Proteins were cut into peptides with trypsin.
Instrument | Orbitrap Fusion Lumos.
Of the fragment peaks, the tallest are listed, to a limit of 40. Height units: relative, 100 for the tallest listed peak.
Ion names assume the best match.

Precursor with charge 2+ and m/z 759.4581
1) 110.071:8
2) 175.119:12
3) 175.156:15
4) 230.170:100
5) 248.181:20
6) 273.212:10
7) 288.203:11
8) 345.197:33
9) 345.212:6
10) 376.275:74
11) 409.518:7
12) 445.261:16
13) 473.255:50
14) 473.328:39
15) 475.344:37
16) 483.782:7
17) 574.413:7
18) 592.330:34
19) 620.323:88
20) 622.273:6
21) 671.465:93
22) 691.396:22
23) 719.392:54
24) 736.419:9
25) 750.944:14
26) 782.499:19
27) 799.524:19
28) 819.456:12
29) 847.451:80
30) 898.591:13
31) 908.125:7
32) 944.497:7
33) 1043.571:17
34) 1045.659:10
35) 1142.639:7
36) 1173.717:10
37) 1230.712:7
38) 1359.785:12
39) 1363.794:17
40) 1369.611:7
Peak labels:
376.275  y1 +K(+229.16)
475.344  y2 +V
574.413  y3 +V
671.465  y4 +P
799.524  y5 +Q
898.591  y6 +V
1045.659  y7 +F
1173.717  y8 +Q
345.197  b1 +(+229.16)-D
473.255  b2 +Q
620.323  b3 +F
719.392  b4 +V
847.451  b5 +Q
944.497  b6 +P
1043.571  b7 +V
1142.639  b8 +V
782.499  y5-NH3
445.261  a2
592.330  a3
691.396  a4
819.456  a5
750.944  parent-NH3 2+
230.170  whole tag
Leading candidate: (+229.16)-DQFVQPVVK(+229.16)
Chance of being right: 99%
Calculated mass: 1516.9019 Da | Mass error: -0.2 ppm | Intensity explained: 80% | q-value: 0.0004 | Measured neutral mass: 1516.902 Da | Order not shown by the fragments: none